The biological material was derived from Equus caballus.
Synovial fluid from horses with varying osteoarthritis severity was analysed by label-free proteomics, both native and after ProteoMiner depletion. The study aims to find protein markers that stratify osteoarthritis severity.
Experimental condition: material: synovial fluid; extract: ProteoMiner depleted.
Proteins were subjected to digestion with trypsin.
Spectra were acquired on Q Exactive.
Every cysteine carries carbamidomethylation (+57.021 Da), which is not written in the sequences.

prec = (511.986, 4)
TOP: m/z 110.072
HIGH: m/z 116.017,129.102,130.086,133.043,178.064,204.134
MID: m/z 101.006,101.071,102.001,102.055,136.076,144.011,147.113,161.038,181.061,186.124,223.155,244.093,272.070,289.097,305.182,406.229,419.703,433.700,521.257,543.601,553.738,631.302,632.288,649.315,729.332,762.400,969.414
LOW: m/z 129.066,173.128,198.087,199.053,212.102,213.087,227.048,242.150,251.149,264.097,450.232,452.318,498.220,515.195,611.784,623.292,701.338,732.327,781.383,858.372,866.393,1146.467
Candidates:
- CQEPCRDTVHIQDTTGK | confident
PTMs: only the fixed ones | Theoretical neutral mass: 2043.9102 Da | Matched intensity: 65% | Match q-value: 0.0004 | Source protein: Fibrinogen gamma chain (FGG, F6W2Y1) | Organism: Equus caballus | Neutral mass: 2043.915 Da | Order not fixed by the main ion series: C1-Q2, E3-P4, C5-V9
Ion assignments: 110.072 [imm. H] | 129.102 [y1-H2O] | 133.043 [a1] | 130.086 [y1-NH3] | 204.134 [y2] | 147.113 [y1] | 762.400 [y7] | 406.229 [y4] | 289.097 [b2] | 632.288 [y6-NH3] | 521.257 [y5] | 186.124 [y2-H2O] | 649.315 [y6] | 102.055 [imm. E] | 729.332 [internal-PCRDTV] | 272.070 [b2-NH3] | 305.182 [y3] | 631.302 [y6-H2O] | 244.093 [internal-QD] | 223.155 [internal-HI-CO] | 101.071 [imm. Q] | 251.149 [internal-HI] | 1146.467 [b9] | 450.232 [y8++] | 242.150 [internal-IQ] | 515.195 [b4]